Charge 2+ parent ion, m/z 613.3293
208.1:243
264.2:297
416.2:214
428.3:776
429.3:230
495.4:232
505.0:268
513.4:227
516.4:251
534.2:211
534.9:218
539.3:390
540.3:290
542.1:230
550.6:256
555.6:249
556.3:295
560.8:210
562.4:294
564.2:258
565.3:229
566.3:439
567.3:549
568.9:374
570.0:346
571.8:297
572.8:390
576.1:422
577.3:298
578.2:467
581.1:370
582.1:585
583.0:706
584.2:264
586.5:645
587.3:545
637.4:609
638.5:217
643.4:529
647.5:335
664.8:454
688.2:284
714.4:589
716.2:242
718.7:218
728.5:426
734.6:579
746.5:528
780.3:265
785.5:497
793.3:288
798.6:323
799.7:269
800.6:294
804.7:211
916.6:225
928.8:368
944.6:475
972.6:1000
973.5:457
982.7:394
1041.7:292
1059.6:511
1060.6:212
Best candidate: R[+10.0083]SPGPGPSPTPR[+10.0083]
Conf.: 0.90
Other candidates: VVNGAAASQPPSK (prob. 0.05)
More than one sequence is compatible with the scan.
Elemental formula: C39[13C]12H84N10[15N]8O16
Calculated monoisotopic mass: 1224.6478 Da
Mass error: -3.1 ppm
Bond coverage: 7 of 11
Species: Mus musculus
Observed mass: 1224.644 Da
Ions assigned for the leading candidate: 264.2 y(2)-18; 562.4 b(6); 567.3 y(5); 728.5 b(8)-18; 746.5 b(8); 916.6 a(10); 944.6 b(10); 972.6 y(10); 973.5 y(10) iso1; 1041.7 b(11); 1059.6 y(11); 1060.6 y(11) iso1

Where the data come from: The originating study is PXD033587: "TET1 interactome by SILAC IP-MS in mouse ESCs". This one is from Mus musculus. The sample: material: embryonic stem cells; silac mix: empty vector IP (light) vs Tet1 FLAG IP (heavy). The protein sample was treated with trypsin for digestion. Acquisition details: instrument LTQ Orbitrap Velos, fragmentation CID. MS2 resolution: low (0.5 m/z tolerance).